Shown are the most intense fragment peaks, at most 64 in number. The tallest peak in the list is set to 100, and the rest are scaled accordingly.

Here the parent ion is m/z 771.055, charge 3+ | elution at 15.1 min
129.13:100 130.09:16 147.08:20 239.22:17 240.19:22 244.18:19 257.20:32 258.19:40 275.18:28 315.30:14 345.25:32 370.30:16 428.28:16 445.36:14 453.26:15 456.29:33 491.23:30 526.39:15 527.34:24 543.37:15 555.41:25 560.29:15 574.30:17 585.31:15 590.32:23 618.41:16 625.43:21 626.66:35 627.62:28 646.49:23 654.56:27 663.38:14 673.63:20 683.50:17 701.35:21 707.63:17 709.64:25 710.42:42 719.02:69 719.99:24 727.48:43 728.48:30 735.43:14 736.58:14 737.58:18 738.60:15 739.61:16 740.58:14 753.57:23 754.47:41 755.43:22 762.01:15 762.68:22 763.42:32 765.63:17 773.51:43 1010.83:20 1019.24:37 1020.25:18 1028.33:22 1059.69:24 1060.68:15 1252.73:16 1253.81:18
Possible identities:
* KQLSKDTEEPSNNIHVTDQK | very high, 99%
Formula: C96H159N29O37
Theoretical neutral mass: 2310.1452 Da
Intensity explained: 37%
Bond coverage: 9 of 19
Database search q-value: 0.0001
Protein match: Ras-related protein Rab-10 (A0A913XR21)
Location: 173-192
Protein's organism: Exaiptasia diaphana
Neutral mass: 2310.143 Da
Order not fixed by the main ion series: K1-Q2, S4-K5, D6-E9, P10-I14, T17-D18
Fragment annotation:
147.08	y1
275.18	y2
491.23	y4
590.32	y5
727.48	y6
1252.73	y11
626.66	y11^2+
1028.33	y18^2+
257.20	b2
370.30	b3
585.31	b5
1059.69	b9
1019.24	b18^2+
258.19	y2-NH3
239.22	b2-H2O
240.19	b2-NH3
773.51	a7
129.13	y1-H2O or b2^2+
1060.68	b9 M+1

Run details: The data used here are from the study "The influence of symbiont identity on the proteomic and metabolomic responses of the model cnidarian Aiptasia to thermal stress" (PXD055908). The sample was prepared from Exaiptasia diaphana. Sample conditions: material: host tissue fraction (symbionts removed). The digestion used trypsin. Note that the data were acquired on Orbitrap Fusion Lumos with HCD fragmentation. MS2 resolution: low (0.5 m/z tolerance).